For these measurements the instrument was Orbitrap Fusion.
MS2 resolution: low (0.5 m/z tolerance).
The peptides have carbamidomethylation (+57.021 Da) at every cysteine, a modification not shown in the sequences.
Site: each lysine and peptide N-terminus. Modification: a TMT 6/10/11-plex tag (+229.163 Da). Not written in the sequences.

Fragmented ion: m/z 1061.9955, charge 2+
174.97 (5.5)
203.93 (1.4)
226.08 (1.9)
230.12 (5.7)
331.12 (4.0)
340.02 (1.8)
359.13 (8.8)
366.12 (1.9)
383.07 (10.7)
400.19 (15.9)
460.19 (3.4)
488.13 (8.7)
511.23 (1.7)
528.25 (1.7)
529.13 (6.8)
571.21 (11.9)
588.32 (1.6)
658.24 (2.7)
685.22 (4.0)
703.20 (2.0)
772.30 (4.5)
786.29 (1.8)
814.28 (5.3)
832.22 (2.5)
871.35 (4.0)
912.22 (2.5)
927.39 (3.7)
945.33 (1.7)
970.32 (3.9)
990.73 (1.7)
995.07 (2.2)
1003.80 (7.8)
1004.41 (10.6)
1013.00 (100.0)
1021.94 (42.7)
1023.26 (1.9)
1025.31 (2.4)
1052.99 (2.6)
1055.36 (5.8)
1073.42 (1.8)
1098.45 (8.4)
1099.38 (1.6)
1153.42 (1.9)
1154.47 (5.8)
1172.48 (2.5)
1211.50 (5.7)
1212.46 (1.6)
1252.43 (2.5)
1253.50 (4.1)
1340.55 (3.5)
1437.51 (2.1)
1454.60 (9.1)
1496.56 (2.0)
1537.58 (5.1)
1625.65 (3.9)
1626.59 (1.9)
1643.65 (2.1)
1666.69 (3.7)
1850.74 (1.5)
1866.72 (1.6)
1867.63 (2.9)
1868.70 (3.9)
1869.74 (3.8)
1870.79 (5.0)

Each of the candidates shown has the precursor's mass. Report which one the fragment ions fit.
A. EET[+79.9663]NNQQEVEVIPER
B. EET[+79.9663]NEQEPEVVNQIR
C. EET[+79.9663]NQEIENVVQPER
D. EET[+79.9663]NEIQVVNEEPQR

Which one? D, EET[+79.9663]NEIQVVNEEPQR.

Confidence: almost certain
What each peak is: 174.97: y1, 400.19: y3, 529.13: y4, 658.24: y5, 772.30: y6, 871.35: y7, 970.32: y8, 1098.45: y9, 1211.50: y10, 1340.55: y11, 1454.60: y12, 359.13: b1, 488.13: b2, 912.22: b5, 1025.31: b6, 1153.42: b7, 1252.43: b8, 383.07: y3-NH3, 1537.58: y13-H3PO4, 1666.69: y14-H3PO4, 571.21: b3-H3PO4, 685.22: b4-H3PO4, 814.28: b5-H3PO4, 927.39: b6-H3PO4, 1055.36: b7-H3PO4, 1154.47: b8-H3PO4, 1253.50: b9-H3PO4, 1496.56: b11-H3PO4, 1625.65: b12-H3PO4, 1850.74: b14-H3PO4, 331.12: a1, 460.19: a2, 1013.00: precursor-H3PO4++, 1052.99: precursor-H2O++, 1099.38: y9 isotope, 1212.46: y10 isotope, 1626.59: b12-H3PO4 isotope